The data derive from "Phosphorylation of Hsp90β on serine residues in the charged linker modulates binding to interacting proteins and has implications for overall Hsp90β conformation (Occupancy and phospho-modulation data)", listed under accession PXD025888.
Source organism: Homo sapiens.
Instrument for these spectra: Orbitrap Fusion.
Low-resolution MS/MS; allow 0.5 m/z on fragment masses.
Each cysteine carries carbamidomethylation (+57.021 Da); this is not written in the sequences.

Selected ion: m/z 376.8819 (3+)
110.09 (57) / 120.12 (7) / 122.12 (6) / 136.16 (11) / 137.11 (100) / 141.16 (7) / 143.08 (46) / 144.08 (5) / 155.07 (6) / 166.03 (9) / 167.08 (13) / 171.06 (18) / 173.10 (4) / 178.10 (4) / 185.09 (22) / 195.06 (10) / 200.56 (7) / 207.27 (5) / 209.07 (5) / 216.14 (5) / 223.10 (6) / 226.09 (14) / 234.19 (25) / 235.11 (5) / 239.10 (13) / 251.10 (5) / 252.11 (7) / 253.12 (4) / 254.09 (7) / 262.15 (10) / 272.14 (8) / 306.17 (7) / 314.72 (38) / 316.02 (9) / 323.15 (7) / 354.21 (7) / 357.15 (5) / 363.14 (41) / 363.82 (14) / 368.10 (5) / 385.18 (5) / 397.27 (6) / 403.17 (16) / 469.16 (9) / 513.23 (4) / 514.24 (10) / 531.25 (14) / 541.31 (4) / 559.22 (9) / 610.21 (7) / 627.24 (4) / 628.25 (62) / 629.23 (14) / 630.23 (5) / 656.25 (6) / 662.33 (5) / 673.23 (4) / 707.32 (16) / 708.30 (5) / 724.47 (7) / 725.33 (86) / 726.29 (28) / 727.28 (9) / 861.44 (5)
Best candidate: VAPK(+8)PPQMSR(+10) (secure, 99%)
Chemical formula: C36[13C]12H83N9[15N]6O13S
Calculated monoisotopic mass: 1127.6240 Da
Matched intensity: 51%
Bond coverage: 8 of 9
Source protein: Stromal interaction molecule 1 (STIM1, Q13586)
Location: 533-542
Observed mass: 1127.624 Da
Order not shown by the fragments: V1-A2
Assigned peaks: 185.09 -> y(1) | 272.14 -> y(2) | 403.17 -> y(3) | 531.25 -> y(4) | 628.25 -> y(5) | 314.72 -> y(5)^2 | 725.33 -> y(6) | 363.14 -> y(6)^2 | 861.44 -> y(7) | 171.06 -> b(2) | 363.82 -> b(7)^2 | 167.08 -> y(1)-H2O | 254.09 -> y(2)-H2O | 385.18 -> y(3)-H2O | 513.23 -> y(4)-H2O | 514.24 -> y(4)-NH3 | 707.32 -> y(6)-H2O | 143.08 -> a(2) | 629.23 -> y(5)+i | 726.29 -> y(6)+i